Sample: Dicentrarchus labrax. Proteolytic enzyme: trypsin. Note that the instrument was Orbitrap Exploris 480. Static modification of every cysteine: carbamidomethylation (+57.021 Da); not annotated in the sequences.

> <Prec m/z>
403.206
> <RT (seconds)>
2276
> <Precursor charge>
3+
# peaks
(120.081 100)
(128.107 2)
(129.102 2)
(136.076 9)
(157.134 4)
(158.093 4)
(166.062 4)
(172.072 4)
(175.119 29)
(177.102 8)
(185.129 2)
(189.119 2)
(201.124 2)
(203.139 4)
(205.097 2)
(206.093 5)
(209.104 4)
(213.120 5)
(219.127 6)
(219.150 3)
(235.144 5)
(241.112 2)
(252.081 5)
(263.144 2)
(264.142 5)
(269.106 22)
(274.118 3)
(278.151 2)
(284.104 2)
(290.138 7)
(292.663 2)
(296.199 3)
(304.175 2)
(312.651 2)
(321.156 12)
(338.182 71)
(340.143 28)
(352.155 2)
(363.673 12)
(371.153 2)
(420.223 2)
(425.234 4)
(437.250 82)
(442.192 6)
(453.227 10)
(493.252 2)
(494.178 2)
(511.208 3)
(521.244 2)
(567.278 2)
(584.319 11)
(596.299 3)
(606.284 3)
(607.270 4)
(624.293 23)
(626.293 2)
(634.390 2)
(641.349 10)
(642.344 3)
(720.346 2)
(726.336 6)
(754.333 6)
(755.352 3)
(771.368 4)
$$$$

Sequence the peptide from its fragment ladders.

Precursor (3+) at m/z 403.206: neutral mass 1206.596 Da.

In the y series, reading runs from the C-terminus and begins at water plus a proton (19.018):
y1 175.119: +156.101 = R
y2 338.182: +163.063 = Y
y3 437.250: +99.068 = V
y4 584.319: +147.069 = F
Remainder from the last y ion to MH+: 623.28 = a stretch that the mass alone does not identify

For the b series, read from the N-terminus and start from a proton (1.007):
b2 269.106: +268.099 = a gap that could be H + M
b3 340.143: +71.037 = A
b4 453.227: +113.084 = L/I
b6 624.293: +171.066 = a gap that could be G + N

From these steps alone: (268.099 Da)AL(171.066 Da)FVYR. L = Leu or Ile.

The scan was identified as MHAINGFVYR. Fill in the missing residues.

MH accounts for the 268.099 gap (calc. 268.099).
NG accounts for the 171.066 gap (calc. 171.064).
Whole peptide: calculated 1206.597 Da, measured 1206.596.

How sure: 99%
Explained peaks: 120.081 (F immonium), 437.250 (y3), 338.182 (y2), 175.119 (y1), 340.143 (b3), 624.293 (b6), 269.106 (b2), 321.156 (y2-NH3), 584.319 (y4), 453.227 (b4), 136.076 (Y immonium), 177.102 (internal GF-CO), 219.127 (y3++), 754.333 (b7-NH3), 209.104 (internal HA), 172.072 (internal NG), 607.270 (b6-NH3), 425.234 (a4), 158.093 (y1-NH3), 157.134 (internal AI-CO), 606.284 (b6-H2O), 596.299 (a6), 241.112 (a2), 420.223 (y3-NH3), 312.651 (b6++), 185.129 (internal AI), 205.097 (internal GF), 292.663 (y4++)